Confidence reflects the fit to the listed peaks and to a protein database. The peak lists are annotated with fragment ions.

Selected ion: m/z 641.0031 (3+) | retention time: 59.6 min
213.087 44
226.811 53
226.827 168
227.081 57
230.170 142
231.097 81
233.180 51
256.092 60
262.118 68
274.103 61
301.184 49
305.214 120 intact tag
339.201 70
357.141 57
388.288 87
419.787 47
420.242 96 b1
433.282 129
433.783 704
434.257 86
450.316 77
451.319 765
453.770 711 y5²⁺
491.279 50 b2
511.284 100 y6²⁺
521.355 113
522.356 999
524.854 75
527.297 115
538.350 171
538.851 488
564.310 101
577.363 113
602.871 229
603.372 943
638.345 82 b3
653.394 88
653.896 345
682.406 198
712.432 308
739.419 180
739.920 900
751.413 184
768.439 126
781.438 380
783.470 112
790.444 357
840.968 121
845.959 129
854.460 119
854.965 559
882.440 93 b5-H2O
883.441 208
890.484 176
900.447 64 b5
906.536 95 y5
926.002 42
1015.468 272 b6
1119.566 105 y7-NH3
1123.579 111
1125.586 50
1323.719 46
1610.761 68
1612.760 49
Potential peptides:
1. (+304.21)-DAFFDDPK(+304.21)SDR	fairly confident, 90%
PTMs: a TMTpro tag on the N-terminus and a TMTpro tag on K8; Elemental formula: C73[13C]14H131N17[15N]4O27; Monoisotopic mass: 1919.9874 Da; Precursor mass error: +0.0 ppm; Bonds covered: 5 of 10; Order not shown by the fragments: F4-D5, P7-R11

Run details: The digest was prepared with trypsin. Instrument used: Orbitrap Fusion Lumos.